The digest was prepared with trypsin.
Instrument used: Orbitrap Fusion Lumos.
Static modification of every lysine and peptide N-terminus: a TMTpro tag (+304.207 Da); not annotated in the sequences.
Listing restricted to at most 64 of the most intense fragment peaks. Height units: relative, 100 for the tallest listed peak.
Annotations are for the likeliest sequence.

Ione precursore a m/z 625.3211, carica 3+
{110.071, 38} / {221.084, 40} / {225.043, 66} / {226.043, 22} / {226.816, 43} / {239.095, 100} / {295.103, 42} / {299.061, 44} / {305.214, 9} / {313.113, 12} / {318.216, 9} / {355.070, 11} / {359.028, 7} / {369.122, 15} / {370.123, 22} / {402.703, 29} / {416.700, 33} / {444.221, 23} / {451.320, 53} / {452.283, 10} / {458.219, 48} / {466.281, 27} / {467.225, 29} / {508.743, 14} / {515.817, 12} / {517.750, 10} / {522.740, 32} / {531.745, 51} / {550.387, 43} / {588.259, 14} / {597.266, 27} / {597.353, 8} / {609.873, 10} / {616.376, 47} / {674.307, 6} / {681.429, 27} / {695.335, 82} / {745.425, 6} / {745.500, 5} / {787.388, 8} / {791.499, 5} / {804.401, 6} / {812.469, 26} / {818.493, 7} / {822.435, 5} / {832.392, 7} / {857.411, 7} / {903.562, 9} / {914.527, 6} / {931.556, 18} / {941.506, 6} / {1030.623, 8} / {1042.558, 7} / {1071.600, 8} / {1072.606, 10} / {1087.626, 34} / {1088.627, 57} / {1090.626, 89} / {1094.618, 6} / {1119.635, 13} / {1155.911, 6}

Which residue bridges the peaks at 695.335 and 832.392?
The gap amounts to 137.057; the matching residue is histidine (H) at residue mass 137.059.

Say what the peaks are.
mz,ion
451.320,y1
550.387,y2
681.429,y3
812.469,y4
941.506,y5
1042.558,y6
695.335,b4
832.392,b5
416.700,b5^2+
467.225,b6^2+
531.745,b7^2+
597.266,b8^2+
458.219,b6-H2O^2+
522.740,b7-H2O^2+
588.259,b8-H2O^2+
804.401,a5
110.071,Imm-H
305.214,intact tag

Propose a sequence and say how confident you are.
- SMGDHTEMMVK (confidence 99%)